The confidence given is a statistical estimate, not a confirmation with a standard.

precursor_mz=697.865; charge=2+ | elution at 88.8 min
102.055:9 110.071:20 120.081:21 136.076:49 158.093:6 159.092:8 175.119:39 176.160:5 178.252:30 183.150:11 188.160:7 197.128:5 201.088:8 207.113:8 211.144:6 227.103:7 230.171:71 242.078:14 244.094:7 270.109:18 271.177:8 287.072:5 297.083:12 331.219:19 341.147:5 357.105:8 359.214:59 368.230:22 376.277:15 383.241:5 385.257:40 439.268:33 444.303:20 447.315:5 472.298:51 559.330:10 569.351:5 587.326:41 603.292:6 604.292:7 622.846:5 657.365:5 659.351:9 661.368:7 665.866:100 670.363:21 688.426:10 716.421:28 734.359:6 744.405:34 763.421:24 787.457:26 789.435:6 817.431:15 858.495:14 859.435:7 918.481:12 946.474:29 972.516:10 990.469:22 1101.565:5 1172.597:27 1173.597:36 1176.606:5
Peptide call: (tmt)-ELDM(ox)FEPLR
Match confidence: confident
Alternative assignments: none
Chemical formula: C59[13C]4H100N13[15N]O19S
Monoisotopic mass: 1393.7114 Da
Cleavages seen: 6 of 8
Labelled peaks:
665.866  parent-CH4SO++
230.171  tag ion
359.214  b_1
472.298  b_2
587.326  b_3
385.257  y_3
175.119  y_1
744.405  y_6-CH4SO
946.474  b_6-CH4SO
368.230  y_3-NH3
120.081  imm F
670.363  b_4-CH4SO
444.303  a_2
331.219  a_1
817.431  b_5-CH4SO
972.516  y_8-CH4SO
559.330  a_3
102.055  imm E
271.177  y_2-NH3
661.368  y_5
859.435  y_7-CH4SO
734.359  b_4
158.093  y_1-NH3

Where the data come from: Sample source (organism): Desulfitobacterium hafniense DCB-2. Conditions of this sample: strain: DCB-2; material: cells; extract: OFF-Gel peptide fraction; fraction: 01. enzyme=trypsin. Measured on Orbitrap Fusion Lumos (HCD).